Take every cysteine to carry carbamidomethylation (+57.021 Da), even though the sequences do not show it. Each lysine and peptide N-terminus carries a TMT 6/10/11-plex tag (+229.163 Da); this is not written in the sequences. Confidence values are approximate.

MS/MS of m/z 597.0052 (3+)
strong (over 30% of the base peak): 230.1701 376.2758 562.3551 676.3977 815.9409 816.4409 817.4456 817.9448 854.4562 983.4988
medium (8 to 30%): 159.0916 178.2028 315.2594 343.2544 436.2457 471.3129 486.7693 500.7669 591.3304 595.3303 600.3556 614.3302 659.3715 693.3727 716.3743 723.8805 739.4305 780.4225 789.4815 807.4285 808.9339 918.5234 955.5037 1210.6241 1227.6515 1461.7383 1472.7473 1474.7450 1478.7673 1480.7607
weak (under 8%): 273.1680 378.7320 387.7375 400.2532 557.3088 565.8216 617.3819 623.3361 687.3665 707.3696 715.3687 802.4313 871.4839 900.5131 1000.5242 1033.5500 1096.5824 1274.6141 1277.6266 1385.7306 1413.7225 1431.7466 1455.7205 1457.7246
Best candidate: IQERDELNWK (high, 99%)
PTMs: only the fixed ones
Mass error: +0.1 ppm
Share of listed intensity explained: 49%
Cleavages seen: 9 of 9
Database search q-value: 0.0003
Source protein: Alpha-2-macroglobulin receptor-associated protein (Lrpap1, P55302)
Residues: 88-97
Residues whose order the peaks leave open: none
Fragment matches: y1 (376.2758); y2 (562.3551); y3 (676.3977); y4 (789.4815); y5 (918.5234); y6 (1033.5500); y7++ (595.3303); y9++ (723.8805); b1 (343.2544); b2 (471.3129); b3 (600.3556); b4++ (378.7320); b5 (871.4839); b5++ (436.2457); b6 (1000.5242); b6++ (500.7669); b7++ (557.3088); b8 (1227.6515); b8++ (614.3302); b9 (1413.7225); b9++ (707.3696); y2-NH3++ (273.1680); y3-NH3 (659.3715); y5-H2O (900.5131); y9-NH3++ (715.3687); b4-NH3 (739.4305); b5-NH3 (854.4562); b6-NH3 (983.4988); b7-NH3 (1096.5824); b8-NH3 (1210.6241); a1 (315.2594); a9 (1385.7306); precursor-NH3+++ (591.3304); imm W (159.0916); cleaved tag (230.1701)

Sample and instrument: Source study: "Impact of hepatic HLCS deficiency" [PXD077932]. Species: Mus musculus. The proteins were cleaved with trypsin. Peptides were fragmented with HCD and the spectra were recorded on Orbitrap Fusion Lumos.